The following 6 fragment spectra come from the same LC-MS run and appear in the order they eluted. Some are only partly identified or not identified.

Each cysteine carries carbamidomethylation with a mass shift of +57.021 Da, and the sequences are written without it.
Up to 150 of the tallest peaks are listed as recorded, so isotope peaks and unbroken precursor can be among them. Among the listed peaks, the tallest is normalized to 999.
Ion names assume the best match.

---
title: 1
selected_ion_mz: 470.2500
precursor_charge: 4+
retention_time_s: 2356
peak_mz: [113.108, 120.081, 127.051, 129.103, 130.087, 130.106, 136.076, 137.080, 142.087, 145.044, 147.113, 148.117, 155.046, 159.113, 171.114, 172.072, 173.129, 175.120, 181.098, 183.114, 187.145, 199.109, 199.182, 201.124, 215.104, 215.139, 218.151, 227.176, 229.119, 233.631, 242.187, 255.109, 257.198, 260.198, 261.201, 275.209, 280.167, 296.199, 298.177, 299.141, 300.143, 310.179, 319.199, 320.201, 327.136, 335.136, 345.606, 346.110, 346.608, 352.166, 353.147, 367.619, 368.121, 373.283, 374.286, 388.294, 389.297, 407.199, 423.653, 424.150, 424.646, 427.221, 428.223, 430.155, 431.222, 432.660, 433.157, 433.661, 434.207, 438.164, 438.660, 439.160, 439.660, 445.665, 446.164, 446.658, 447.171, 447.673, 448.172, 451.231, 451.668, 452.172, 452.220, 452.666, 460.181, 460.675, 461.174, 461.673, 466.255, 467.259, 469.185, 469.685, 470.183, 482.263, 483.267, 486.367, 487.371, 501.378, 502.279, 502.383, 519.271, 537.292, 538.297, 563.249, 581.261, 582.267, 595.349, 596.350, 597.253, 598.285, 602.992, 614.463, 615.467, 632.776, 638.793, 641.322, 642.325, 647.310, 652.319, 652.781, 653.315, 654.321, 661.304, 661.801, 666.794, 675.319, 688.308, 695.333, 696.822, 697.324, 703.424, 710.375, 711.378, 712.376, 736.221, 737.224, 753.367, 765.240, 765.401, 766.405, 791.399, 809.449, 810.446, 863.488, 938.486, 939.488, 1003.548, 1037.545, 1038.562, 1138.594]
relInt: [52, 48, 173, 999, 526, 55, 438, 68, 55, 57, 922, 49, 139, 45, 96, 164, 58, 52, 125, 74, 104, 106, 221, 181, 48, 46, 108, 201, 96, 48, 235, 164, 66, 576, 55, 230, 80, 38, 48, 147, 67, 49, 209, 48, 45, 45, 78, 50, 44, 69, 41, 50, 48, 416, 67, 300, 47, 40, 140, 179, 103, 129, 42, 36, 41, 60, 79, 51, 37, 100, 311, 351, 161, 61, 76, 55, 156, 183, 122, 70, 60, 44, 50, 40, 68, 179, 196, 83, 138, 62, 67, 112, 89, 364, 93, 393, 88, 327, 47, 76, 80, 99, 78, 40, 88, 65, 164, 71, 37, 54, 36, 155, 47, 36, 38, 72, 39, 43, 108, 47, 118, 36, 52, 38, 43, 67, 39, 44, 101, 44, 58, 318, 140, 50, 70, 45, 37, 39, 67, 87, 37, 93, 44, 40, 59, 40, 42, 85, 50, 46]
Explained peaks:
* 129.103 = y1-H2O
* 147.113 = y1
* 130.087 = y1-NH3
* 136.076 = imm. Y
* 482.263 = y4
* 710.375 = y6
* 319.199 = y3
* 201.124 = a2
* 595.349 = y5
* 711.378 = y6 13C
* 427.221 = internal PTVE
* 218.151 = y2
* 229.119 = b2
* 809.449 = y7
* 483.267 = y4 13C
* 596.350 = y5 13C
* 137.080 = imm. Y 13C
* 938.486 = y8
* 130.106 = y1-H2O 13C
* 712.376 = y6 13C2
* 148.117 = y1 13C
* 298.177 = y5 2+
* 320.201 = y3 13C
* 1138.594 = y10
* 810.446 = y7 13C
* 428.223 = internal PTVE 13C
* 939.488 = parent 2+
Ranking:
- LDSRGNPTVEVDLYTAK (99%)
Modified residues: none
Molecular formula: C81H132N22O29

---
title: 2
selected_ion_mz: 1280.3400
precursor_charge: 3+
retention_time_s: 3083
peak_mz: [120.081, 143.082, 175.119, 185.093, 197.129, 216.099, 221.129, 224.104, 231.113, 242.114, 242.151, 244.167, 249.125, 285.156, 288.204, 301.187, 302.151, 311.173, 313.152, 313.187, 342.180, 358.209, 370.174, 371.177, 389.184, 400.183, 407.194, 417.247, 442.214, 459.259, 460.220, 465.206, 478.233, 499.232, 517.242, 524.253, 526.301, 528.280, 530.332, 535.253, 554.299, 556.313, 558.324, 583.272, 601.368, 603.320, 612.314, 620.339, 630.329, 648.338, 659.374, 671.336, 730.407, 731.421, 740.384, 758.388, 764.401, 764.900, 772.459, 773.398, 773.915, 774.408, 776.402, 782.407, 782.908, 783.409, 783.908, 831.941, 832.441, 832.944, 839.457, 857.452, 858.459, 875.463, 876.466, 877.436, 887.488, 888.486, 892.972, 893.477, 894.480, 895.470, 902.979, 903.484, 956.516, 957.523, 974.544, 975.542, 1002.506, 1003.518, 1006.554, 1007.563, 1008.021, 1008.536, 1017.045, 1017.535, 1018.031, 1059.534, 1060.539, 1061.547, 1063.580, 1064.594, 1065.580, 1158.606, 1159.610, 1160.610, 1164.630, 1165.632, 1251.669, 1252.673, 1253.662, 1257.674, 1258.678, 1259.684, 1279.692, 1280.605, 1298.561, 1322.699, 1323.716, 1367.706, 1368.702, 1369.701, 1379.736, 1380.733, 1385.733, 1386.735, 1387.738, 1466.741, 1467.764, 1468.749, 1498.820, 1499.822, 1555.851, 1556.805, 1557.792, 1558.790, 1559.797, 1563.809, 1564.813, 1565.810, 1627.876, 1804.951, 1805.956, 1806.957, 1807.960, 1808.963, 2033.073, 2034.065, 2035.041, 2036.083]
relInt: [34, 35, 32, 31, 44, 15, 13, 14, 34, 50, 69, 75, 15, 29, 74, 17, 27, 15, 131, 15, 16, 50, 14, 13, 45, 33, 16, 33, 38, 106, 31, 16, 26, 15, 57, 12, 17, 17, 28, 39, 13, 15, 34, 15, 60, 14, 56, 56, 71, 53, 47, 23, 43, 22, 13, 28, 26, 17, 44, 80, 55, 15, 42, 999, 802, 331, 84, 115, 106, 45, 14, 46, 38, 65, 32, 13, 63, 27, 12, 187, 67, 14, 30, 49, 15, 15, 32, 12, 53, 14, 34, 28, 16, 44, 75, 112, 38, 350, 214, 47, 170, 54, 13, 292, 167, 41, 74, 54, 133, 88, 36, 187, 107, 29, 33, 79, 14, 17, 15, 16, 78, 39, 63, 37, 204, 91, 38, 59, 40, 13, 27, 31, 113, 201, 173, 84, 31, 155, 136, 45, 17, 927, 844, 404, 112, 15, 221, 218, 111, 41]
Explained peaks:
* 782.407 = y15 2+
* 1804.951 = y18
* 1805.956 = y18 13C
* 782.908 = y15 2+ 13C
* 1806.957 = y18 13C2
* 783.409 = y15 2+ 13C2
* 893.477 = y7
* 1063.580 = y9
* 1563.809 = y15
* 1564.813 = y15 13C
* 1251.669 = y11
* 313.152 = internal NPT
* 831.941 = y16 2+
* 1807.960 = y18 13C3
* 832.441 = y16 2+ 13C
* 1252.673 = y11 13C
* 783.908 = y15 2+ 13C3
* 773.398 = y15-H2O 2+
* 1164.630 = y10
* 288.204 = y2
* 242.151 = internal AAV
* 894.480 = y7 13C
* 875.463 = y7-H2O
* 601.368 = y5
* 1466.741 = y14
* 1165.632 = y10 13C
* 358.209 = internal TAKG
* 242.114 = internal PSG
* 903.484 = y18 2+ 13C
* 832.944 = y16 2+ 13C2
* 1565.810 = y15 13C2
* 197.129 = internal VP
* 730.407 = y6
* 143.082 = internal AA
* 120.081 = imm. F
* 1006.554 = y8
* 417.247 = y3
* 400.183 = internal PSGAS
* 876.466 = y7-H2O 13C
* 175.119 = y1
* 185.093 = internal PS
* 902.979 = y18 2+
* 530.332 = y4
* 1007.563 = y8 13C
* 301.187 = y5 2+
* 1322.699 = y12
* 216.099 = internal SGA
* 224.104 = internal PSG-H2O
* 370.174 = internal GNPT
Ranking:
- RGNPTVEVDLHTAKGRFRAAVPSGASTGIYEALELR (90%)
Modified residues: none
Molecular formula: C167H272N52O52

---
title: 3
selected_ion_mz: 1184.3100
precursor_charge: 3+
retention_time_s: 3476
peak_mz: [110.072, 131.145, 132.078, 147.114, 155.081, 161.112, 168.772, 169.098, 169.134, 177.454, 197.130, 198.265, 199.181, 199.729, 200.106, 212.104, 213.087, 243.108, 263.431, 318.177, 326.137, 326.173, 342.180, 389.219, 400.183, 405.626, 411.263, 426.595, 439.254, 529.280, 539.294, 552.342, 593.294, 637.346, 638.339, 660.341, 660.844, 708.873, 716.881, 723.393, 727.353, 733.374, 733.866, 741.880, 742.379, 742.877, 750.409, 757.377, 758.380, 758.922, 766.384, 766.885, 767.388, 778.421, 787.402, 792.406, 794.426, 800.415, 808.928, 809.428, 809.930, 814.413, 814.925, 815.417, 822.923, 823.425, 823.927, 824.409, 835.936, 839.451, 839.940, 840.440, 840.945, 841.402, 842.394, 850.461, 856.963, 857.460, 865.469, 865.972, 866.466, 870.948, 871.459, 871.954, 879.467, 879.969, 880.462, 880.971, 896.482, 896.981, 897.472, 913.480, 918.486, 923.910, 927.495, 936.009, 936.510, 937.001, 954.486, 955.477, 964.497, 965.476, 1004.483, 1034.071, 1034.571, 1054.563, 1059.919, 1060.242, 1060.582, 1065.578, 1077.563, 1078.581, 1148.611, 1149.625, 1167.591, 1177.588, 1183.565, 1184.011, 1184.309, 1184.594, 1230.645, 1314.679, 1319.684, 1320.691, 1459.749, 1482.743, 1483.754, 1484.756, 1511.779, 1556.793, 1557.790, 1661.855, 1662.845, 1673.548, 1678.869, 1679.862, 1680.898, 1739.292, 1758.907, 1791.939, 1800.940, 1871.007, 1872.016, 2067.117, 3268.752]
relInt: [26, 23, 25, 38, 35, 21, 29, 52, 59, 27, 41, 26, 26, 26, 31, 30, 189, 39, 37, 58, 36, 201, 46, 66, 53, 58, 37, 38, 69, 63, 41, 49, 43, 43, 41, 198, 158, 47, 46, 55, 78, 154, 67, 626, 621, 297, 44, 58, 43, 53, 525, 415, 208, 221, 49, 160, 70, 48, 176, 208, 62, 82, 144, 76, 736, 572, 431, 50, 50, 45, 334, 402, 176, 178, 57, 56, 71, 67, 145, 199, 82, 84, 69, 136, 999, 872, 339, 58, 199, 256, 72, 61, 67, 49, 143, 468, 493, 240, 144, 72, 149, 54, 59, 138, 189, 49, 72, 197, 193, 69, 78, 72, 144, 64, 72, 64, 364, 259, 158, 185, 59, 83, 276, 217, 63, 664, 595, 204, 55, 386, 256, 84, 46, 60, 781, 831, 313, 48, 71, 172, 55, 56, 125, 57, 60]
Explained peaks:
* 1679.862 = y17 13C
* 1678.869 = y17
* 1482.743 = y15
* 741.880 = y15 2+
* 742.379 = y15 2+ 13C
* 1483.754 = y15 13C
* 840.440 = y17 2+ 13C
* 839.940 = y17 2+
* 742.877 = y15 2+ 13C2
* 896.981 = y18 2+ 13C
* 1484.756 = y15 13C2
* 326.173 = internal PDL
* 896.482 = y18 2+
* 841.402 = y9
* 840.945 = y17 2+ 13C2
* 1791.939 = y18
* 1184.309 = parent 3+
* 733.374 = y15-NH3 2+
* 954.486 = y10
* 814.925 = b15-H2O 2+
* 871.954 = b16-NH3 2+
* 1661.855 = y17-NH3
* 1314.679 = y13
* 727.353 = y8
* 1167.591 = y12
* 439.254 = internal PDLI
* 389.219 = y4
* 529.280 = internal PAFNV
* 318.177 = y3
* 552.342 = internal PDLIL
* 1662.845 = y17-NH3 13C
* 342.180 = internal INGG
* 243.108 = internal AGN
* 147.114 = y1
* 110.072 = imm. H
Ranking:
- PLYRHIADLAGNPDLILPVPAFNVINGGSHAGNK (90%)
Modified residues: none
Molecular formula: C161H252N46O45

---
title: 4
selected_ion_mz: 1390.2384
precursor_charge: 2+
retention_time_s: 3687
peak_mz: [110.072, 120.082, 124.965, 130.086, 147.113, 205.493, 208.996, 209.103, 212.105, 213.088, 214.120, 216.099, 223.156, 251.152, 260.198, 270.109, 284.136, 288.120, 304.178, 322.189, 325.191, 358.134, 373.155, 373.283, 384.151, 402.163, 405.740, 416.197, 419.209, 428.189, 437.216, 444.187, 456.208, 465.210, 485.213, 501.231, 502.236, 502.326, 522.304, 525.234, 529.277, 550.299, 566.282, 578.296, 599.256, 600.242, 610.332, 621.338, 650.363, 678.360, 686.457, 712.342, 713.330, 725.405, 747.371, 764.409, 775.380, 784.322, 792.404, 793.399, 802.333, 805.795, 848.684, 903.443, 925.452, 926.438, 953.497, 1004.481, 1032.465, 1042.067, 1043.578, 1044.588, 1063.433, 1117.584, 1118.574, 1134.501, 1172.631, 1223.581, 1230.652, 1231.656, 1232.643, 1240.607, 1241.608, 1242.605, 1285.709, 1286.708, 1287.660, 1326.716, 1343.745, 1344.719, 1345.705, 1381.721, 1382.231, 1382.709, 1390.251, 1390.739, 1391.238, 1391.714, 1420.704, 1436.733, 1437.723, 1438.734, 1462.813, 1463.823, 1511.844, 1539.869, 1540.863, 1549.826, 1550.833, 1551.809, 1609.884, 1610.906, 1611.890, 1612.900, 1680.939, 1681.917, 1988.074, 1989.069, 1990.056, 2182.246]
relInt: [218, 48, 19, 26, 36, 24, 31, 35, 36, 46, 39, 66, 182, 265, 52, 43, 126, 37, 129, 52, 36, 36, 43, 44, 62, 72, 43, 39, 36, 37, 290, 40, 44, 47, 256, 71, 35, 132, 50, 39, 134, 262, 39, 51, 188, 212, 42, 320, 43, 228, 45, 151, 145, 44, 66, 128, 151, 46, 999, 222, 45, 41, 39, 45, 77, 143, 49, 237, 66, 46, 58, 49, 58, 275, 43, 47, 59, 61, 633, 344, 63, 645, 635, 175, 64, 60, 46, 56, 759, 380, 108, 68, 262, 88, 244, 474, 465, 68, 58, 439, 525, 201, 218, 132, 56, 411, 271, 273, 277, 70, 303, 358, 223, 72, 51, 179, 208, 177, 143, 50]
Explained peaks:
* 792.404 = b8
* 1343.745 = b13
* 1240.607 = y13
* 1241.608 = y13 13C
* 1230.652 = b12
* 1436.733 = y15
* 1539.869 = b15
* 1231.656 = b12 13C
* 621.338 = b6
* 437.216 = b4
* 1550.833 = y16 13C
* 1117.584 = b11
* 1549.826 = y16
* 1540.863 = b15 13C
* 251.152 = b2
* 550.299 = b5
* 485.213 = y6
* 1004.481 = b10
* 678.360 = b7
* 110.072 = imm. H
* 1988.074 = y20
* 599.256 = y7
* 223.156 = a2
* 1989.069 = y20 13C
* 1242.605 = y13 13C2
* 712.342 = y8
* 775.380 = b8-NH3
* 1990.056 = y20 13C2
* 529.277 = internal PAFNV
* 304.178 = b3-H2O
* 764.409 = a8
* 284.136 = y3
* 925.452 = y10
* 1381.721 = parent-NH3 2+
* 384.151 = internal GNPD
* 1223.581 = y13-NH3
* 1326.716 = b13-NH3
* 322.189 = b3
* 522.304 = a5
* 120.082 = imm. F
* 213.088 = internal PD
* 650.363 = a7
* 214.120 = internal NV
* 428.189 = y5
* 212.105 = internal NP
* 419.209 = b4-H2O
* 209.103 = internal HA
Ranking:
- HIADLAGNPDLILPVPAFNVINGGSHAG (99%)
Modified residues: none
Molecular formula: C125H195N35O37

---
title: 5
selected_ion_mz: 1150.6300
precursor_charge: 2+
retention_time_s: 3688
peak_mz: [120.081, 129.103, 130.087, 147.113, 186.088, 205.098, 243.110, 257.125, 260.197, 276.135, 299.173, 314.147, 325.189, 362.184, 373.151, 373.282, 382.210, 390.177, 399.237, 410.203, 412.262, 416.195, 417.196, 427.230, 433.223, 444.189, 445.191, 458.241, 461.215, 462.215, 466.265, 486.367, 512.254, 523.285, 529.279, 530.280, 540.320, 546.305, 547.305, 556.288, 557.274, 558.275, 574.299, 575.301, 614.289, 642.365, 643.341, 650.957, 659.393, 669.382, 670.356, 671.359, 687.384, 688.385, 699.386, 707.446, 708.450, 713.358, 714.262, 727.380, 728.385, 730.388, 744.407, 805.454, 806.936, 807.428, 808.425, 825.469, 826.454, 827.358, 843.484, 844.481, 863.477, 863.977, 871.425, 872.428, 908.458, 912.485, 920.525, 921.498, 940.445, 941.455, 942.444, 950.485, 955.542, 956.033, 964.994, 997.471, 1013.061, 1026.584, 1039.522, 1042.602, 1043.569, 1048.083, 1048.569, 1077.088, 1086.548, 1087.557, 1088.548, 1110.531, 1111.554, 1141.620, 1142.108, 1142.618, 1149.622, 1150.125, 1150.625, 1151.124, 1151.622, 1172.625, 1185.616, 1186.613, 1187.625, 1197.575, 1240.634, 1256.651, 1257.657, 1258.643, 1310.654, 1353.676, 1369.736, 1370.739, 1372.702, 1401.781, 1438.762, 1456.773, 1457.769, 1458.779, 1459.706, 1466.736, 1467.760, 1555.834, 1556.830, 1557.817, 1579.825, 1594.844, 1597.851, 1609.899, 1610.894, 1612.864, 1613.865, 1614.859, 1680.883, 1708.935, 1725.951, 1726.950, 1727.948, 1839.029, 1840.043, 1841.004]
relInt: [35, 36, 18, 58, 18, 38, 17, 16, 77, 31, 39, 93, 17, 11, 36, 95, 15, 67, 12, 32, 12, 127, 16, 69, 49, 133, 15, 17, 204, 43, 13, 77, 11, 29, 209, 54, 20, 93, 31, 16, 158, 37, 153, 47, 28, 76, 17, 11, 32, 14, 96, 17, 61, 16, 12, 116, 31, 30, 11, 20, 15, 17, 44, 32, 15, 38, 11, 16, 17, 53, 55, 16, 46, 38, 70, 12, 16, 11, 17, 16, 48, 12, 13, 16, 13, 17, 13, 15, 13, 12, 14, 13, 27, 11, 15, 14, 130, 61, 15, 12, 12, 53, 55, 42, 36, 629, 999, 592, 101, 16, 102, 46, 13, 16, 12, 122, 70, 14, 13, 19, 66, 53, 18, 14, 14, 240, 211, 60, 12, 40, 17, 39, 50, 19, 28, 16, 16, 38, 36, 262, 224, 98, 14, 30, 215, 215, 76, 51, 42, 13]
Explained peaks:
* 1150.625 = parent 2+
* 1151.124 = parent 2+ 13C
* 1612.864 = b17-NH3
* 1613.865 = b17-NH3 13C
* 461.215 = b5
* 557.274 = b6-NH3
* 574.299 = b6
* 444.189 = b5-NH3
* 1151.622 = parent 2+ 13C2
* 1614.859 = b17-NH3 13C2
* 670.356 = b7-NH3
* 546.305 = a6
* 314.147 = internal GANA
* 390.177 = b4
* 687.384 = b7
* 1142.108 = parent-NH3 2+
* 843.484 = b9
* 1141.620 = parent-H2O 2+
* 1556.830 = y16
* 433.223 = a5
* 575.301 = b6 13C
* 744.407 = b8
* 462.215 = b5 13C
* 1142.618 = parent-NH3 2+ 13C
* 1555.834 = b16-NH3
* 299.173 = internal NAI
* 205.098 = b2
* 807.428 = y17 2+
* 558.275 = b6-NH3 13C
* 373.151 = b4-NH3
* 120.081 = imm. F
* 276.135 = b3
* 547.305 = a6 13C
* 1708.935 = y18-H2O
* 1043.569 = b11
* 727.380 = b8-NH3
* 243.110 = internal GAN
* 671.359 = b7-NH3 13C
* 826.454 = b9-NH3
* 920.525 = y19 2+
* 825.469 = b9-H2O
* 257.125 = internal ANA
* 556.288 = b6-H2O
* 688.385 = b7 13C
* 844.481 = b9 13C
* 445.191 = b5-NH3 13C
* 806.936 = b17-NH3 2+
* 1048.569 = y22 2+
* 728.385 = b8-NH3 13C
* 669.382 = b7-H2O
* 1077.088 = y23 2+
* 1013.061 = y21 2+
* 1240.634 = y13-NH3
* 362.184 = a4
* 912.485 = b10-H2O
Ranking:
- FGANAILGVSLAVCKAGAAEKGVP (90%)
Modified residues: only the fixed ones
Molecular formula: C102H170N28O30S

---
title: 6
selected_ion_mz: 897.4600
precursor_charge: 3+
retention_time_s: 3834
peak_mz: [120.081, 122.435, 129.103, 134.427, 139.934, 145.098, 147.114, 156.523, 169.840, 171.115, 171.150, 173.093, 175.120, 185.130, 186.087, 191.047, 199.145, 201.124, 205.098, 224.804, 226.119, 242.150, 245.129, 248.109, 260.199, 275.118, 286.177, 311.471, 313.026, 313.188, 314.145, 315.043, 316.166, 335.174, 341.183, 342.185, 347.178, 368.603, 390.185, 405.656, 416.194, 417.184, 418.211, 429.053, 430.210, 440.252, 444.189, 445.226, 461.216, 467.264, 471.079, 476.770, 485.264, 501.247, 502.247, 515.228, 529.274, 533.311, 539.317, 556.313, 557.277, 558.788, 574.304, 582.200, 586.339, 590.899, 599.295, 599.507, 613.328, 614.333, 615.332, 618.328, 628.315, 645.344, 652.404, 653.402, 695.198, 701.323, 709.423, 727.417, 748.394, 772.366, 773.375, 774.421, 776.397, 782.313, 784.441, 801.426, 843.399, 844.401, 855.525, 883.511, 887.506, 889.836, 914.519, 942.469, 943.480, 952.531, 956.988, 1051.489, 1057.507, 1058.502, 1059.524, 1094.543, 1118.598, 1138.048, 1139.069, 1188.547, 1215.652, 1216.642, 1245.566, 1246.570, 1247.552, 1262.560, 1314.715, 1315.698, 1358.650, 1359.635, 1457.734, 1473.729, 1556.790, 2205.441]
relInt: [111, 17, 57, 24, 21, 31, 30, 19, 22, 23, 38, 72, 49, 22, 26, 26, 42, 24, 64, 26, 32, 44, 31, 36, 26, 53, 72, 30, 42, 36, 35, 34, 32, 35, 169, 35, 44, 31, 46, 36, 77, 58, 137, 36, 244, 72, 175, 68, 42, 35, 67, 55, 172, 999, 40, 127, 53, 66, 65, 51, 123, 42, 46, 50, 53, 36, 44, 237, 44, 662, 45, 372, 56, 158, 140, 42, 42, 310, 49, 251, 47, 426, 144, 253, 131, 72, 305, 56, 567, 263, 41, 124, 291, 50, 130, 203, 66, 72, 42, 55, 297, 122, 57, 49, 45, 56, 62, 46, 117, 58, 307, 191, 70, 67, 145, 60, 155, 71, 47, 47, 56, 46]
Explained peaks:
* 843.399 = y7
* 772.366 = y6
* 701.323 = y5
* 1245.566 = y11
* 1057.507 = y9
* 844.401 = y7 13C
* 942.469 = y8
* 1246.570 = y11 13C
* 1358.650 = y12
* 1314.715 = b12-H2O
* 773.375 = y6 13C
* 1058.502 = y9 13C
* 1215.652 = b11-H2O
* 120.081 = imm. F
* 943.480 = y8 13C
* 1315.698 = b12-NH3
* 417.184 = internal IGMD
* 175.120 = y1
* 1094.543 = b21-H2O 2+
* 1457.734 = y13
* 1188.547 = y10
* 242.150 = internal VAA
Ranking:
- [Carbamyl]-AIDKAGYTEKIVIGMDVAASEFYR (70%)
- AIDKAGYTEK[Carbamyl]IVIGMDVAASEFYR (15%)
- AIDK[Carbamyl]AGYTEKIVIGMDVAASEFYR (5%)

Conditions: The sample under study is from Homo sapiens. Fragmentation: HCD.